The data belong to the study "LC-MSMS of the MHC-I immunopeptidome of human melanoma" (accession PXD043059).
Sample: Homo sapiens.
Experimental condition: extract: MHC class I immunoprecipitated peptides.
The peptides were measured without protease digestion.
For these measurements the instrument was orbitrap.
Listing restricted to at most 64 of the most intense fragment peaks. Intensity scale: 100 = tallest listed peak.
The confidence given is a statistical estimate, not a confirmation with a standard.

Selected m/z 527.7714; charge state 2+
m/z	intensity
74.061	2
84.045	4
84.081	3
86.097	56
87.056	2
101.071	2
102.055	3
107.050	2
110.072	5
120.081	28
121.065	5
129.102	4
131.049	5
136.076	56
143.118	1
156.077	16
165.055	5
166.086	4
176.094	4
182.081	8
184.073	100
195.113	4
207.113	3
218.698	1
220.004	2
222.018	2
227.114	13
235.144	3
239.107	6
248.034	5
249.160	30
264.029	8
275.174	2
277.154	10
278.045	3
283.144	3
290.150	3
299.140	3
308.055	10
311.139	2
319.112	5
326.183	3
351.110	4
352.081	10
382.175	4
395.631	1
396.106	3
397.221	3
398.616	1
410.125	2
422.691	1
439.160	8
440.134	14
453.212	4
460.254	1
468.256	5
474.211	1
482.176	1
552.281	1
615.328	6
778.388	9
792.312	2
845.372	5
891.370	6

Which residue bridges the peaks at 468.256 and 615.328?
Taking the difference yields 147.072, in agreement with phenylalanine (F), residue mass 147.068.

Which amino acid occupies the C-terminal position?
Histidine, symbol H.

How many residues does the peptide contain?
Length: 9 residues.

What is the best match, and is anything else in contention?
IYYFAAVAH (confidence 0.99)

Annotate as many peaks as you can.
imm Y (136.076), imm L/I (86.097), a2 (249.160), imm F (120.081), y1 (156.077), y2 (227.114), b2 (277.154), y7 (778.388), y6 (615.328), y5 (468.256), imm H (110.072), internal YFA (382.175), internal YFAA (453.212), internal YF-CO (283.144), y4 (397.221), internal FAA (290.150), y3 (326.183), internal YF (311.139)

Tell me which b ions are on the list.
b2.

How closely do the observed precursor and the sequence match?
Calculated m/z 527.7715 implies an error of -0.1 ppm.

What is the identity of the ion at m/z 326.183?
m/z 326.183 is due to y3, that is, the last 3 residues (VAH), charge 1+.

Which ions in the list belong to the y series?
y1, y2, y3, y4, y5, y6 and y7.